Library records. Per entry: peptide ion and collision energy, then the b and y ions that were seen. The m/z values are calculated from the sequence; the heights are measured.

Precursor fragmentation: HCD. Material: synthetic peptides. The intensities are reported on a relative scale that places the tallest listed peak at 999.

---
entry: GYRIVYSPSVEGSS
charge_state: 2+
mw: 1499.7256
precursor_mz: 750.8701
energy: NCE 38
mzs: [839.4410, 1023.5258, 752.4090, 377.1932, 589.3456, 193.0819, 106.0499, 1251.6368, 490.2773, 1122.5942, 1280.6481, 662.2991, 1308.6583, 379.1460, 221.0921, 468.7505, 250.1034, 420.2242, 512.2665, 478.2144, 936.4938, 749.3312, 561.8007]
intensities: [999, 813, 622, 541, 533, 512, 282, 247, 238, 235, 124, 112, 102, 94, 90, 85, 71, 60, 56, 50, 32, 23, 15]
annotation: ["b(7)", "b(9)", "b(6)", "b(3)", "b(5)", "y(2)", "y(1)", "b(11)", "b(4)", "b(10)", "y(12)", "y(7)", "b(12)", "y(4)", "b(2)", "b(8)++", "y(3)", "b(7)++", "b(9)++", "y(5)", "b(8)", "y(8)", "b(10)++"]

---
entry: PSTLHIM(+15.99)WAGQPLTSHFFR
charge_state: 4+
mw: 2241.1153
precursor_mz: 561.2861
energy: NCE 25
mzs: [619.8030, 715.6948, 502.7693, 794.3944, 686.6841, 693.3467, 536.2827, 595.3093, 398.7047, 606.3147, 723.8675, 1004.5312, 569.6205, 469.2558, 630.8278, 797.3852, 397.7008, 185.0921, 527.2629, 796.4022, 615.3069, 555.7737, 325.1870, 303.6610, 491.7444, 724.8714, 175.1190, 268.6450, 531.9259, 347.1770, 668.3293, 591.9629, 653.0016, 907.4785, 322.1874, 649.3668, 853.9272]
intensities: [999, 803, 728, 539, 368, 357, 296, 257, 257, 252, 246, 206, 198, 183, 177, 169, 168, 147, 146, 129, 124, 114, 112, 105, 92, 88, 87, 80, 76, 67, 65, 60, 56, 55, 51, 48, 42]
annotation: ["b(11)++", "y(18)+++", "y(8)++", "y(6)", "y(17)+++", "y(5)", "b(5)", "y(10)++", "b(7)++", "y(4)", "y(12)++", "y(8)", "y(14)+++", "y(3)", "y(11)++", "y(13)++", "y(6)++", "b(2)", "b(9)++", "b(7)", "y(15)+++", "b(10)++", "b(6)++", "y(4)++", "b(8)++", "b(13)++", "y(1)", "b(5)++", "y(13)+++", "y(5)++", "b(12)++", "b(16)+++", "y(16)+++", "y(7)", "y(2)", "b(6)", "y(14)++"]

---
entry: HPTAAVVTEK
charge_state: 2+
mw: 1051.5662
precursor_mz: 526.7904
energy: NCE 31
mzs: [235.1190, 458.2609, 915.5146, 818.4618, 147.1128, 717.4141, 377.2031, 577.3093, 676.3777, 276.1554, 476.2715, 906.4680, 646.3770]
intensities: [999, 823, 586, 389, 343, 186, 160, 131, 116, 114, 89, 83, 70]
annotation: ["b(2)", "y(9)++", "y(9)", "y(8)", "y(1)", "y(7)", "y(3)", "b(6)", "b(7)", "y(2)", "y(4)", "b(9)", "y(6)"]

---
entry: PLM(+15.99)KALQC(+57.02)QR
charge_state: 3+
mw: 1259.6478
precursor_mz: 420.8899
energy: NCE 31
mzs: [582.3048, 591.2668, 463.2082, 175.1190, 452.2451, 775.3879, 525.7628, 704.3508, 903.4829, 211.1441, 303.1775, 358.1795, 296.1370]
intensities: [999, 988, 951, 899, 866, 814, 777, 588, 394, 384, 261, 143, 128]
annotation: ["y(9)++", "y(4)", "y(3)", "y(1)", "y(7)++", "y(6)", "y(8)++", "y(5)", "y(7)", "b(2)", "y(2)", "b(3)", "y(4)++"]

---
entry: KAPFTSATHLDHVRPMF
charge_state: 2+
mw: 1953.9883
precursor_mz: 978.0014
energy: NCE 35
mzs: [786.4080, 901.4349, 550.2806, 878.4354, 649.3490, 394.1795, 576.2925, 756.3748, 200.1394, 705.8510, 829.9090, 895.4620, 297.1267, 166.0863, 626.8164]
intensities: [999, 292, 197, 187, 180, 137, 129, 97, 69, 66, 52, 50, 50, 34, 30]
annotation: ["y(6)", "y(7)", "y(4)", "y(15)++", "y(5)", "y(3)", "y(9)++", "y(13)++", "b(2)", "y(12)++", "y(14)++", "b(16)++", "y(2)", "y(1)", "y(10)++"]

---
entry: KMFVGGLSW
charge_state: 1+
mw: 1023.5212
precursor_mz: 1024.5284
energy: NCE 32
mzs: [733.4066, 506.2795, 820.4386, 407.2112, 292.1292, 620.3225, 563.3010, 765.3930, 618.3246, 519.2562, 205.0972, 260.1427]
intensities: [999, 647, 499, 351, 336, 295, 243, 181, 169, 110, 98, 82]
annotation: ["b(7)", "b(4)", "b(8)", "b(3)", "y(2)", "b(6)", "b(5)", "y(7)", "y(6)", "y(5)", "y(1)", "b(2)"]

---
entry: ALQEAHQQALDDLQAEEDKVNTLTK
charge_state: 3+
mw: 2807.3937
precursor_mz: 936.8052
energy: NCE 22
mzs: [248.1605, 744.8989, 1148.5745, 660.8126, 802.4123, 650.3256, 916.4678, 1248.6143, 781.3839, 1080.0449, 147.1128, 624.3275, 816.9025, 576.3351, 778.3842, 1320.6179, 513.2667, 1176.6107, 1047.5681, 951.9864, 1016.0157, 442.2296, 688.3568, 1184.0930, 402.2529, 1247.6478, 977.4799, 675.4036, 717.3546, 313.1870, 906.4428, 859.9258, 1117.0402, 803.4985, 1003.4585, 1205.5909, 1281.1276, 1433.7019, 588.8090, 1090.5640, 361.2445, 185.1284, 881.4238, 1174.0616, 1331.6514, 545.7856, 603.2991, 1375.7063, 489.2436, 1224.5854, 1561.7605, 462.2922]
intensities: [999, 985, 917, 850, 664, 591, 519, 518, 513, 479, 456, 456, 456, 455, 454, 441, 426, 425, 425, 415, 404, 383, 376, 376, 374, 347, 335, 322, 319, 311, 295, 275, 273, 269, 261, 251, 249, 241, 225, 225, 207, 207, 196, 193, 191, 179, 168, 166, 148, 139, 127, 112]
annotation: ["y(2)", "y(13)++", "y(20)++", "b(12)++", "y(14)++", "b(6)", "y(16)++", "y(22)++", "b(14)++", "y(19)++", "y(1)", "y(11)++", "b(15)++", "y(5)", "b(7)", "b(12)", "b(5)", "y(10)", "y(9)", "y(17)++", "y(18)++", "b(4)", "y(12)++", "y(21)++", "y(7)++", "y(11)", "b(9)", "y(6)", "b(13)++", "b(3)", "b(8)", "y(15)++", "b(20)++", "y(7)", "b(18)++", "b(11)", "b(23)++", "b(13)", "y(10)++", "b(10)", "y(3)", "b(2)", "b(16)++", "b(21)++", "b(24)++", "b(10)++", "b(11)++", "y(12)", "b(9)++", "b(22)++", "b(14)", "y(4)"]

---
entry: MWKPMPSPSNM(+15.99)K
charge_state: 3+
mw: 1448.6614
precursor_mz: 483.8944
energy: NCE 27
mzs: [592.2759, 566.7781, 296.6416, 1004.4540, 776.3607, 388.6840, 659.8177, 679.3079, 674.3153, 318.1271, 429.7037, 147.1128, 495.2232, 543.2748, 502.7306, 386.1877, 858.4001, 408.1911, 294.1482, 337.6613, 446.2220]
intensities: [999, 411, 399, 372, 345, 257, 254, 236, 211, 145, 110, 105, 105, 91, 82, 74, 53, 44, 34, 28, 20]
annotation: ["y(5)", "y(10)++", "y(5)++", "y(9)", "y(7)", "y(7)++", "y(11)++", "y(6)", "b(5)", "b(2)", "b(7)++", "y(1)", "y(4)", "b(4)", "y(9)++", "b(6)++", "b(7)", "y(3)", "y(2)", "b(5)++", "b(3)"]